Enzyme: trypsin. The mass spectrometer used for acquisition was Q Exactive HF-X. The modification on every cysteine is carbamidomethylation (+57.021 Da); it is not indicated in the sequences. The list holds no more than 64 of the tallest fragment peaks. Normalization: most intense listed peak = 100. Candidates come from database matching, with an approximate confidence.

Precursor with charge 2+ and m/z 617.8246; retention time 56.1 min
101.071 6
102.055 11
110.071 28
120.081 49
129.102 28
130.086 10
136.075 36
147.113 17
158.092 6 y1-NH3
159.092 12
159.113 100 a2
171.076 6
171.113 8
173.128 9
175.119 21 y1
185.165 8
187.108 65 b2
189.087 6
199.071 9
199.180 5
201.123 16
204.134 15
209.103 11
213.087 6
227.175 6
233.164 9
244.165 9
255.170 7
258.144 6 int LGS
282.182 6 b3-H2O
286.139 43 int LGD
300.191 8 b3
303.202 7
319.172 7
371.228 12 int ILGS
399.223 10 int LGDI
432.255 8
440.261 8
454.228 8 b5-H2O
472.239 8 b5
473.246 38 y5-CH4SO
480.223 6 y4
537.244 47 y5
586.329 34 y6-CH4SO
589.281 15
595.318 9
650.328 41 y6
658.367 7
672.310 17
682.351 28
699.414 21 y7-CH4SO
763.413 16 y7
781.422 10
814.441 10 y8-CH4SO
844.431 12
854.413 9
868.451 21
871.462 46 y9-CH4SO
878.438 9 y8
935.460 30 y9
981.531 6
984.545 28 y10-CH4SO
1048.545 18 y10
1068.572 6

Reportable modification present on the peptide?
Yes, record oxidation on M11.

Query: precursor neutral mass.
1233.635 Da. Working: subtract the proton mass 1.00728 from the m/z, then multiply by 2.

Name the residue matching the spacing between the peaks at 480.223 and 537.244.
Spacing 57.021 -> glycine (G), residue mass 57.021.

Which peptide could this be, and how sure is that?
1. SVLGDILGSAM[Oxidation]R [almost certain, 99%]

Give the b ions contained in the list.
b2, b3 and b5.

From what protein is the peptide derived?
Alpha-2-macroglobulin (A2M, Q7SIH1, Bos taurus), residues 986 to 997.